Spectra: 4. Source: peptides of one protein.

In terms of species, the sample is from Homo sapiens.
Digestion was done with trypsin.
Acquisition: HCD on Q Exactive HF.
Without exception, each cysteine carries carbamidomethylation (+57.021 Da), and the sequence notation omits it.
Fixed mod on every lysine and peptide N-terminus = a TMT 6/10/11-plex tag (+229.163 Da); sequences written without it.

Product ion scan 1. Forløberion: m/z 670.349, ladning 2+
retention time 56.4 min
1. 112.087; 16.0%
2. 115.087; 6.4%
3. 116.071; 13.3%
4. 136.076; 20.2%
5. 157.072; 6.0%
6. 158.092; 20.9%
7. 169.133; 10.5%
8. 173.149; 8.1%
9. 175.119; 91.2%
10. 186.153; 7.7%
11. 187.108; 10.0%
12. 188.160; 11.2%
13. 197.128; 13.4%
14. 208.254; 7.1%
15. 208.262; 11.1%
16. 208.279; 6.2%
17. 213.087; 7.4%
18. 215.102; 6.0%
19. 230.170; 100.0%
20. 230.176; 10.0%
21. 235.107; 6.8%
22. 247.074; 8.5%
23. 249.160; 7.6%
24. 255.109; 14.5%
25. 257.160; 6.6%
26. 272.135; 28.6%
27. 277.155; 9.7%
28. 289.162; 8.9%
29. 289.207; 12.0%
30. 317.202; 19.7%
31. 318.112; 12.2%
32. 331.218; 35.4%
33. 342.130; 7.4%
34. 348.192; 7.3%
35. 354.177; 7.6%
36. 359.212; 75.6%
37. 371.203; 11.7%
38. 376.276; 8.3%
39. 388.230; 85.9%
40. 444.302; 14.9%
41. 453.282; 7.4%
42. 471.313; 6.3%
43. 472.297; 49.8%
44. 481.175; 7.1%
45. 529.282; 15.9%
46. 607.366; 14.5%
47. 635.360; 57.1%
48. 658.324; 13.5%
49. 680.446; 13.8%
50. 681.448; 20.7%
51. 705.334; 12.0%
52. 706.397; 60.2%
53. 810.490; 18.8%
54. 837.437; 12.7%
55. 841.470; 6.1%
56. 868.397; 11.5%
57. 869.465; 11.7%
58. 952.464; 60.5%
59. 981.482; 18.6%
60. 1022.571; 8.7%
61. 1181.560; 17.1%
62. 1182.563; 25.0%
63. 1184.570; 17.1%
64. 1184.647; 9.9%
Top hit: ELYAMDVNR (0.99)
Identified fragments:
1. 112.087; 16.0% = imm R-17
2. 115.087; 6.4% = ?
3. 116.071; 13.3% = ?
4. 136.076; 20.2% = imm Y
5. 157.072; 6.0% = ?
6. 158.092; 20.9% = y(1)-17
7. 169.133; 10.5% = ?
8. 173.149; 8.1% = ?
9. 175.119; 91.2% = y(1)
10. 186.153; 7.7% = ?
11. 187.108; 10.0% = internal DV-28
12. 188.160; 11.2% = ?
13. 197.128; 13.4% = ?
14. 208.254; 7.1% = ?
15. 208.262; 11.1% = ?
16. 208.279; 6.2% = ?
17. 213.087; 7.4% = ?
18. 215.102; 6.0% = internal DV
19. 230.170; 100.0% = whole tag
20. 230.176; 10.0% = ?
21. 235.107; 6.8% = internal YA
22. 247.074; 8.5% = internal MD
23. 249.160; 7.6% = internal LY-28
24. 255.109; 14.5% = ?
25. 257.160; 6.6% = ?
26. 272.135; 28.6% = y(2)-17
27. 277.155; 9.7% = internal LY
28. 289.162; 8.9% = y(2)
29. 289.207; 12.0% = ?
30. 317.202; 19.7% = ?
31. 318.112; 12.2% = internal AMD
32. 331.218; 35.4% = a(1)
33. 342.130; 7.4% = ?
34. 348.192; 7.3% = internal LYA
35. 354.177; 7.6% = ?
36. 359.212; 75.6% = b(1)
37. 371.203; 11.7% = y(3)-17
38. 376.276; 8.3% = ?
39. 388.230; 85.9% = y(3)
40. 444.302; 14.9% = a(2)
41. 453.282; 7.4% = ?
42. 471.313; 6.3% = ?
43. 472.297; 49.8% = b(2)
44. 481.175; 7.1% = internal YAMD
45. 529.282; 15.9% = ?
46. 607.366; 14.5% = a(3)
47. 635.360; 57.1% = b(3)
48. 658.324; 13.5% = ?
49. 680.446; 13.8% = ?
50. 681.448; 20.7% = ?
51. 705.334; 12.0% = y(6)
52. 706.397; 60.2% = b(4)
53. 810.490; 18.8% = ?
54. 837.437; 12.7% = b(5)
55. 841.470; 6.1% = ?
56. 868.397; 11.5% = y(7)
57. 869.465; 11.7% = ?
58. 952.464; 60.5% = b(6)
59. 981.482; 18.6% = y(8)
60. 1022.571; 8.7% = ?
61. 1181.560; 17.1% = ?
62. 1182.563; 25.0% = ?
63. 1184.570; 17.1% = ?
64. 1184.647; 9.9% = ?

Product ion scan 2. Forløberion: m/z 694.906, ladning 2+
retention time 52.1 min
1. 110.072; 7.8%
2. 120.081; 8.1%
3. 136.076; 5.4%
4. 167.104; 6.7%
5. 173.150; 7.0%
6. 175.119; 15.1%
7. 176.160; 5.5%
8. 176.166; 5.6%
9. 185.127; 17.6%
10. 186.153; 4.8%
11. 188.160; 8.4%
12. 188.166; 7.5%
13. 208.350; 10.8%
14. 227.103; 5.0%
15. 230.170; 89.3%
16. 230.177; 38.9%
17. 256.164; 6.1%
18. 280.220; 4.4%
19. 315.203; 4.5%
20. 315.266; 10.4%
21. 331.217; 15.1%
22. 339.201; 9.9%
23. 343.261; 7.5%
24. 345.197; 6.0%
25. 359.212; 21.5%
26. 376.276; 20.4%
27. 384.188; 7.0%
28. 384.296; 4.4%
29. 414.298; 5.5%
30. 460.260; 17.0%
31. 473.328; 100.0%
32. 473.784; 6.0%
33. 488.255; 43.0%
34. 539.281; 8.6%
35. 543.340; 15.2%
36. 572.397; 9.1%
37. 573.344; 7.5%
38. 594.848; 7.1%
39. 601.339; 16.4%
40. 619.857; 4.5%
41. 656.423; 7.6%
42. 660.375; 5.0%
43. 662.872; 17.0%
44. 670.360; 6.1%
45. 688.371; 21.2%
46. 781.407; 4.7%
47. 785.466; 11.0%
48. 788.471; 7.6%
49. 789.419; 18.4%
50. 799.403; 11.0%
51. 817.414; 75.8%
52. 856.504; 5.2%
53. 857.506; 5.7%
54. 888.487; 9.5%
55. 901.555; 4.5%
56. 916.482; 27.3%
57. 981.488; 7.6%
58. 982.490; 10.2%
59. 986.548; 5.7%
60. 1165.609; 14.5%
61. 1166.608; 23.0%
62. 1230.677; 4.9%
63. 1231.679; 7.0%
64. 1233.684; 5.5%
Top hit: EELSEVPK (0.99)
Identified fragments:
1. 110.072; 7.8% = ?
2. 120.081; 8.1% = ?
3. 136.076; 5.4% = ?
4. 167.104; 6.7% = ?
5. 173.150; 7.0% = ?
6. 175.119; 15.1% = ?
7. 176.160; 5.5% = ?
8. 176.166; 5.6% = ?
9. 185.127; 17.6% = ?
10. 186.153; 4.8% = ?
11. 188.160; 8.4% = ?
12. 188.166; 7.5% = ?
13. 208.350; 10.8% = ?
14. 227.103; 5.0% = ?
15. 230.170; 89.3% = whole tag
16. 230.177; 38.9% = ?
17. 256.164; 6.1% = ?
18. 280.220; 4.4% = ?
19. 315.203; 4.5% = ?
20. 315.266; 10.4% = ?
21. 331.217; 15.1% = a(1)
22. 339.201; 9.9% = ?
23. 343.261; 7.5% = ?
24. 345.197; 6.0% = ?
25. 359.212; 21.5% = b(1)
26. 376.276; 20.4% = y(1)
27. 384.188; 7.0% = ?
28. 384.296; 4.4% = ?
29. 414.298; 5.5% = ?
30. 460.260; 17.0% = a(2)
31. 473.328; 100.0% = y(2)
32. 473.784; 6.0% = ?
33. 488.255; 43.0% = b(2)
34. 539.281; 8.6% = ?
35. 543.340; 15.2% = ?
36. 572.397; 9.1% = y(3)
37. 573.344; 7.5% = a(3)
38. 594.848; 7.1% = ?
39. 601.339; 16.4% = b(3)
40. 619.857; 4.5% = ?
41. 656.423; 7.6% = ?
42. 660.375; 5.0% = a(4)
43. 662.872; 17.0% = ?
44. 670.360; 6.1% = b(4)-18
45. 688.371; 21.2% = b(4)
46. 781.407; 4.7% = ?
47. 785.466; 11.0% = ?
48. 788.471; 7.6% = y(5)
49. 789.419; 18.4% = a(5)
50. 799.403; 11.0% = b(5)-18
51. 817.414; 75.8% = b(5)
52. 856.504; 5.2% = ?
53. 857.506; 5.7% = ?
54. 888.487; 9.5% = a(6)
55. 901.555; 4.5% = y(6)
56. 916.482; 27.3% = b(6)
57. 981.488; 7.6% = ?
58. 982.490; 10.2% = ?
59. 986.548; 5.7% = ?
60. 1165.609; 14.5% = ?
61. 1166.608; 23.0% = ?
62. 1230.677; 4.9% = ?
63. 1231.679; 7.0% = ?
64. 1233.684; 5.5% = ?

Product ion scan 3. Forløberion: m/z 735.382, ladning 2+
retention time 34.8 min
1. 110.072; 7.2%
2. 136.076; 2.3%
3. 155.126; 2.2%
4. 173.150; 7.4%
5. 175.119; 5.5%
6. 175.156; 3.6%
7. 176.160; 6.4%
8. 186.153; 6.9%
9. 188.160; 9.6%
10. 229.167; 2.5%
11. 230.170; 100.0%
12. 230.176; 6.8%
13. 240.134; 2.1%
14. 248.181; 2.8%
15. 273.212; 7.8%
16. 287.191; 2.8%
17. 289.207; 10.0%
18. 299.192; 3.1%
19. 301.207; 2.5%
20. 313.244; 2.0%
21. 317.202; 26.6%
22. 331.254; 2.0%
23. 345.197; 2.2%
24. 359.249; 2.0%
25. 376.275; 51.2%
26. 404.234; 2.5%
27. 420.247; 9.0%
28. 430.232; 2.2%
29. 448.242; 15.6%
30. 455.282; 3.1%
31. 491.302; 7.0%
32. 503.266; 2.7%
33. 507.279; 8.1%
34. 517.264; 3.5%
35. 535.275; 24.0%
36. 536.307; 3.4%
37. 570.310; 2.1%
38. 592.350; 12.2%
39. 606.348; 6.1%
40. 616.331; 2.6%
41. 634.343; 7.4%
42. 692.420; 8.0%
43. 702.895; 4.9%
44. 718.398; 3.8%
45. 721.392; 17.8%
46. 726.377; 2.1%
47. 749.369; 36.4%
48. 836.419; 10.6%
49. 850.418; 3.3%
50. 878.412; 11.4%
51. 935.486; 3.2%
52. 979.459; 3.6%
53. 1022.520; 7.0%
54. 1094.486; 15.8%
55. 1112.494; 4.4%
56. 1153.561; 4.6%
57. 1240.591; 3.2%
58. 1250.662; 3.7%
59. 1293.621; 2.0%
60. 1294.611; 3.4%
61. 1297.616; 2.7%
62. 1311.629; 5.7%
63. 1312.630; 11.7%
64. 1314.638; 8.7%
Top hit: SMSVDETDK (0.99)
Identified fragments:
1. 110.072; 7.2% = ?
2. 136.076; 2.3% = ?
3. 155.126; 2.2% = ?
4. 173.150; 7.4% = ?
5. 175.119; 5.5% = ?
6. 175.156; 3.6% = ?
7. 176.160; 6.4% = ?
8. 186.153; 6.9% = ?
9. 188.160; 9.6% = ?
10. 229.167; 2.5% = ?
11. 230.170; 100.0% = whole tag
12. 230.176; 6.8% = ?
13. 240.134; 2.1% = ?
14. 248.181; 2.8% = ?
15. 273.212; 7.8% = ?
16. 287.191; 2.8% = ?
17. 289.207; 10.0% = a(1)
18. 299.192; 3.1% = ?
19. 301.207; 2.5% = ?
20. 313.244; 2.0% = ?
21. 317.202; 26.6% = b(1)
22. 331.254; 2.0% = ?
23. 345.197; 2.2% = ?
24. 359.249; 2.0% = y(1)-17
25. 376.275; 51.2% = y(1)
26. 404.234; 2.5% = ?
27. 420.247; 9.0% = a(2)
28. 430.232; 2.2% = b(2)-18
29. 448.242; 15.6% = b(2)
30. 455.282; 3.1% = ?
31. 491.302; 7.0% = y(2)
32. 503.266; 2.7% = ?
33. 507.279; 8.1% = a(3)
34. 517.264; 3.5% = b(3)-18
35. 535.275; 24.0% = b(3)
36. 536.307; 3.4% = ?
37. 570.310; 2.1% = ?
38. 592.350; 12.2% = y(3)
39. 606.348; 6.1% = a(4)
40. 616.331; 2.6% = b(4)-18
41. 634.343; 7.4% = b(4)
42. 692.420; 8.0% = ?
43. 702.895; 4.9% = ?
44. 718.398; 3.8% = ?
45. 721.392; 17.8% = y(4)
46. 726.377; 2.1% = precursor-18(2+)
47. 749.369; 36.4% = b(5)
48. 836.419; 10.6% = y(5)
49. 850.418; 3.3% = a(6)
50. 878.412; 11.4% = b(6)
51. 935.486; 3.2% = y(6)
52. 979.459; 3.6% = b(7)
53. 1022.520; 7.0% = y(7)
54. 1094.486; 15.8% = b(8)
55. 1112.494; 4.4% = ?
56. 1153.561; 4.6% = y(8)
57. 1240.591; 3.2% = ?
58. 1250.662; 3.7% = ?
59. 1293.621; 2.0% = ?
60. 1294.611; 3.4% = ?
61. 1297.616; 2.7% = ?
62. 1311.629; 5.7% = ?
63. 1312.630; 11.7% = ?
64. 1314.638; 8.7% = ?

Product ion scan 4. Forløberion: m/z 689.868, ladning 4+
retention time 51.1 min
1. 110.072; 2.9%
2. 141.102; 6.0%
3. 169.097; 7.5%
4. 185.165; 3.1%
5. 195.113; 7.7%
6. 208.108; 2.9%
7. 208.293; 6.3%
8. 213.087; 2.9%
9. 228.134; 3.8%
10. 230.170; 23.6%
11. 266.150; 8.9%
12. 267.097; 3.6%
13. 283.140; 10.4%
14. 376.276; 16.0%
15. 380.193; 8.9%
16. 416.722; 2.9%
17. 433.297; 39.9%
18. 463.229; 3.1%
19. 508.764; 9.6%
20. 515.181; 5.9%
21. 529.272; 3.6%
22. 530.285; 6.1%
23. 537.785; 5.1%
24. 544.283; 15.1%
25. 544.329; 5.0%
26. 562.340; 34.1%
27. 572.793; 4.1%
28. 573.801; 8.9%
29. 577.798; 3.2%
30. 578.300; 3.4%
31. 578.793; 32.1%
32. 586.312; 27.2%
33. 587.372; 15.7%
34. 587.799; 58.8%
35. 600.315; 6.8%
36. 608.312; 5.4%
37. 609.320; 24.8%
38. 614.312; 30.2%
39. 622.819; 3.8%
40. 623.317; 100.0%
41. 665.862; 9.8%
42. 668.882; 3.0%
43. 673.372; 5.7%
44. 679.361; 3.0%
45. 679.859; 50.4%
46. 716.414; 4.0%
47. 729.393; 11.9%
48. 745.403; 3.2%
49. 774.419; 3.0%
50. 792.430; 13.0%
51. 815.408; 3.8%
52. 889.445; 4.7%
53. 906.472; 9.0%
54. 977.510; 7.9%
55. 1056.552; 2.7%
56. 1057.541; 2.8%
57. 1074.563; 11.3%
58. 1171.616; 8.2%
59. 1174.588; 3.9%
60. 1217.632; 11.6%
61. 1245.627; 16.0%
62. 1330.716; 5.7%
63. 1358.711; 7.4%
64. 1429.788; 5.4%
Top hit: ERTESPSASALVQPPANTEEGK (0.99)
Identified fragments:
1. 110.072; 2.9% = ?
2. 141.102; 6.0% = internal PA-28
3. 169.097; 7.5% = internal PA
4. 185.165; 3.1% = ?
5. 195.113; 7.7% = internal PP
6. 208.108; 2.9% = ?
7. 208.293; 6.3% = ?
8. 213.087; 2.9% = ?
9. 228.134; 3.8% = internal VQ
10. 230.170; 23.6% = whole tag
11. 266.150; 8.9% = internal PPA
12. 267.097; 3.6% = ?
13. 283.140; 10.4% = internal PAN
14. 376.276; 16.0% = y(1)
15. 380.193; 8.9% = internal PPAN
16. 416.722; 2.9% = b(5)(2+)
17. 433.297; 39.9% = y(2)
18. 463.229; 3.1% = ?
19. 508.764; 9.6% = b(7)(2+)
20. 515.181; 5.9% = ?
21. 529.272; 3.6% = y(8)-17(2+)
22. 530.285; 6.1% = ?
23. 537.785; 5.1% = y(8)(2+)
24. 544.283; 15.1% = b(8)(2+)
25. 544.329; 5.0% = y(3)-18
26. 562.340; 34.1% = y(3)
27. 572.793; 4.1% = ?
28. 573.801; 8.9% = ?
29. 577.798; 3.2% = y(9)-17(2+)
30. 578.300; 3.4% = y(9)-17(2+) 13C
31. 578.793; 32.1% = b(9)-18(2+)
32. 586.312; 27.2% = y(9)(2+)
33. 587.372; 15.7% = ?
34. 587.799; 58.8% = b(9)(2+)
35. 600.315; 6.8% = y(21)(4+)
36. 608.312; 5.4% = ?
37. 609.320; 24.8% = ?
38. 614.312; 30.2% = b(10)-18(2+)
39. 622.819; 3.8% = ?
40. 623.317; 100.0% = b(10)(2+)
41. 665.862; 9.8% = ?
42. 668.882; 3.0% = ?
43. 673.372; 5.7% = y(4)-18
44. 679.361; 3.0% = ?
45. 679.859; 50.4% = b(11)(2+)
46. 716.414; 4.0% = ?
47. 729.393; 11.9% = b(12)(2+)
48. 745.403; 3.2% = b(4)
49. 774.419; 3.0% = y(5)-18
50. 792.430; 13.0% = y(5)
51. 815.408; 3.8% = b(5)-17
52. 889.445; 4.7% = y(6)-17
53. 906.472; 9.0% = y(6)
54. 977.510; 7.9% = y(7)
55. 1056.552; 2.7% = y(8)-18
56. 1057.541; 2.8% = y(8)-17
57. 1074.563; 11.3% = y(8)
58. 1171.616; 8.2% = y(9)
59. 1174.588; 3.9% = b(9)
60. 1217.632; 11.6% = a(10)
61. 1245.627; 16.0% = b(10)
62. 1330.716; 5.7% = a(11)
63. 1358.711; 7.4% = b(11)
64. 1429.788; 5.4% = ?

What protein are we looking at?
Cordon-bleu protein-like 1 (COBLL1, Q53SF7).

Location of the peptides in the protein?
ELYAMDVNR (212-220), SMSVDETDK (324-332), EELSEVPK (424-431), ERTESPSASALVQPPANTEEGK (1002-1023).

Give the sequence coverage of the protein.
4%, that is 48 of 1128 residues.